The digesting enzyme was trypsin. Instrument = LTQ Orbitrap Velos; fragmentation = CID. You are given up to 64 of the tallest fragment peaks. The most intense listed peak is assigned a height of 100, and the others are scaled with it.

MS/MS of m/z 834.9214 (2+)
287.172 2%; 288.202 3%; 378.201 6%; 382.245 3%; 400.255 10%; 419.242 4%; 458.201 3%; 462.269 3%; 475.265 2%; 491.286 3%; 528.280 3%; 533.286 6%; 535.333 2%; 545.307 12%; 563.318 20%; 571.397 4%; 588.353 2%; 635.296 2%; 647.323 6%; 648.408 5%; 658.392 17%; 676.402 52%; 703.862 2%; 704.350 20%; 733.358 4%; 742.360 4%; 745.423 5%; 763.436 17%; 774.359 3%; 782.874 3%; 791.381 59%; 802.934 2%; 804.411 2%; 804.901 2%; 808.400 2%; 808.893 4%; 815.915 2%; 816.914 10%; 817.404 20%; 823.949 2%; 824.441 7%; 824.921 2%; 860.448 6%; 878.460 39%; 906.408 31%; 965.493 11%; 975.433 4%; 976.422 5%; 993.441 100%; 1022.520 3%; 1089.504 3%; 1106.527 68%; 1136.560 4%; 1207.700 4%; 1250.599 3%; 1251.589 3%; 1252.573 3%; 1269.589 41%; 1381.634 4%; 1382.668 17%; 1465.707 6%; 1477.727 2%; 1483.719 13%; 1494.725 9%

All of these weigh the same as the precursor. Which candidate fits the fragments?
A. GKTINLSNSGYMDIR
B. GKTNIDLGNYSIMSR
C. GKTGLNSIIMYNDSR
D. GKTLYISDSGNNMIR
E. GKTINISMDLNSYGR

Result: D, GKTLYISDSGNNMIR.

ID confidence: 99%
Marked peaks: [(287.172, "b3"), (288.202, "y2"), (378.201, "internal-TLY"), (382.245, "b4-H2O"), (400.255, "b4"), (419.242, "y3"), (491.286, "internal-TLYI"), (533.286, "y4"), (545.307, "b5-H2O"), (563.318, "b5"), (635.296, "y11^2"), (647.323, "y5"), (648.408, "a6"), (658.392, "b6-H2O"), (676.402, "b6"), (704.350, "y6"), (733.358, "y13-H2O^2"), (742.360, "y13^2"), (745.423, "b7-H2O"), (763.436, "b7"), (774.359, "y7-NH3"), (791.381, "y7"), (860.448, "b8-H2O"), (878.460, "b8"), (906.408, "y8"), (965.493, "b9"), (975.433, "y9-H2O"), (976.422, "y9-NH3"), (993.441, "y9"), (1022.520, "b10"), (1089.504, "y10-NH3"), (1106.527, "y10"), (1136.560, "b11"), (1250.599, "b12"), (1269.589, "y11"), (1381.634, "b13"), (1382.668, "y12"), (1465.707, "y13-H2O"), (1483.719, "y13"), (1494.725, "b14")]